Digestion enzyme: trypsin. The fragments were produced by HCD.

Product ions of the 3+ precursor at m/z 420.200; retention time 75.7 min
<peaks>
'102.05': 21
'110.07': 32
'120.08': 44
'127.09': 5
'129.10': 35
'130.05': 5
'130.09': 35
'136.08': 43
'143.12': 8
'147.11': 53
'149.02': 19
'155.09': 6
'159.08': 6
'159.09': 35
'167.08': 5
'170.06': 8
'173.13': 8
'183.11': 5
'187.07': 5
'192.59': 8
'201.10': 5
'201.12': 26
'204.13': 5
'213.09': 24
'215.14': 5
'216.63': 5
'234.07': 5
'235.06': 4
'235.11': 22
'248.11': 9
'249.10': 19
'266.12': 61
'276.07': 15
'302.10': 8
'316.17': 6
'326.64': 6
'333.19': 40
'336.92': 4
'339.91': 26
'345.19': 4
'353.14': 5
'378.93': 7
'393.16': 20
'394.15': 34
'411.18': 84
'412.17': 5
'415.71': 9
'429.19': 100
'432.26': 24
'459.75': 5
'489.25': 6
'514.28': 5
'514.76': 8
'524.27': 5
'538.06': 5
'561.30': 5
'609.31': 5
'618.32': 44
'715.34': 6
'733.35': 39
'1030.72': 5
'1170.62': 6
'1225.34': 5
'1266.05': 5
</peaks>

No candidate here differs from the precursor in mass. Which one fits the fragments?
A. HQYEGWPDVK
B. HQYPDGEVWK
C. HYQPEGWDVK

Candidate B: HQYPDGEVWK. Match counts for b and y ions: 4 for A, 10 for B and 4 for C.

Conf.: 0.99
Fragment ions: 147.11 -> y1 | 333.19 -> y2 | 432.26 -> y3 | 216.63 -> y3²⁺ | 561.30 -> y4 | 618.32 -> y5 | 733.35 -> y6 | 415.71 -> y7²⁺ | 266.12 -> b2 | 429.19 -> b3 | 129.10 -> y1-H2O | 130.09 -> y1-NH3 | 316.17 -> y2-NH3 | 715.34 -> y6-H2O | 248.11 -> b2-H2O | 249.10 -> b2-NH3 | 411.18 -> b3-H2O | 159.08 -> internal GE-CO | 187.07 -> internal GE | 213.09 -> internal PD | 302.10 -> internal DGE | 102.05 -> E immonium | 110.07 -> H immonium | 136.08 -> Y immonium | 159.09 -> W immonium